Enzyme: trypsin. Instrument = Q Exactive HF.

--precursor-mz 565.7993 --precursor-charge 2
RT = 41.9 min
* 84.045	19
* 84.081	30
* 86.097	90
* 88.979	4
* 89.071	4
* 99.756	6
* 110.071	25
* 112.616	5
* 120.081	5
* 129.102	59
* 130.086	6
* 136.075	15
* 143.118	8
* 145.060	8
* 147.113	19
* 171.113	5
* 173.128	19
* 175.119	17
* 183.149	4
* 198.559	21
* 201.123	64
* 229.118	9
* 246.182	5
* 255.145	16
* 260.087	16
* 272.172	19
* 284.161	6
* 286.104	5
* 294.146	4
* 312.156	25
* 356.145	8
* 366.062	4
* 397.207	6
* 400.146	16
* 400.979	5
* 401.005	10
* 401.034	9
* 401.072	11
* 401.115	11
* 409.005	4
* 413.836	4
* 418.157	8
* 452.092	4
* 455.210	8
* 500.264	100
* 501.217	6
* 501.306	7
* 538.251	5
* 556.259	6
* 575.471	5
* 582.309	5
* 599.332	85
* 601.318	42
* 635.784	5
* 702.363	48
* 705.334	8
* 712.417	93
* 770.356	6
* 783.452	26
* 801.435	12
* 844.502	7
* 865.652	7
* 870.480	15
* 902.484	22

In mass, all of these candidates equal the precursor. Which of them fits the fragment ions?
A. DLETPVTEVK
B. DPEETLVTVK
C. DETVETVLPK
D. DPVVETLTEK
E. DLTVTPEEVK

Result: E, DLTVTPEEVK.

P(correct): 0.99
Ions assigned:
Imm-E-H2O 84.045
Imm-K-NH3 84.081
Imm-L/I 86.097
y1-H2O 129.102
y1-NH3 130.086
y1 147.113
a2 201.123
b2 229.118
y2 246.182
b3-H2O 312.156
internal PEE 356.145
internal PEEV 455.210
y5 601.318
y6 702.363
y7 801.435
y8 902.484
Probably mixed in: SGDSAIVPMPR [z=2] - b2 145.060, y1 175.119, b3 260.087, y2 272.172, b5 418.157, y4 500.264, y5 599.332, y6 712.417, y7 783.452, y8 870.480